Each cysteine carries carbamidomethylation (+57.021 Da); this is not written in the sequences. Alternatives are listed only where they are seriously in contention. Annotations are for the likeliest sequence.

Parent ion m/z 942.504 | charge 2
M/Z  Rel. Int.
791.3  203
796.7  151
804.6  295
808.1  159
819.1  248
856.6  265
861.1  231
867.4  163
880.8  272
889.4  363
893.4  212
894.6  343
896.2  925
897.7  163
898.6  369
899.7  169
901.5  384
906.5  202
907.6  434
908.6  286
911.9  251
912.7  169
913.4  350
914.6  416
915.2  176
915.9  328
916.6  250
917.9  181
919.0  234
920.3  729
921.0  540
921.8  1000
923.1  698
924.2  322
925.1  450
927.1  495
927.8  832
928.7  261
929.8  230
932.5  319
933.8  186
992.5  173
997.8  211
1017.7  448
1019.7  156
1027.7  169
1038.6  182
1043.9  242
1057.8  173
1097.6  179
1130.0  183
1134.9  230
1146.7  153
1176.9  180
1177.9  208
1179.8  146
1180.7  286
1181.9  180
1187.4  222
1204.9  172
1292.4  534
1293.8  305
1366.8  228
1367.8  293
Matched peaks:
y14++ 804.6
b7 867.4
b8-H2O 906.5
precursor-H2O++ 933.8
y9 1017.7
y10 1180.7
y10 iso1 1181.9
y12 1366.8
Candidate sequences:
- FEKLGEYGFQNALIVR: low

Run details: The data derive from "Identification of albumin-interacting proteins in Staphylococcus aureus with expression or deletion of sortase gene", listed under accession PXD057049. The analysed material came from Staphylococcus aureus. The peptides result from digestion with trypsin. Instrument and fragmentation method: LTQ Orbitrap Elite, CID. MS2 resolution: low (0.5 m/z tolerance).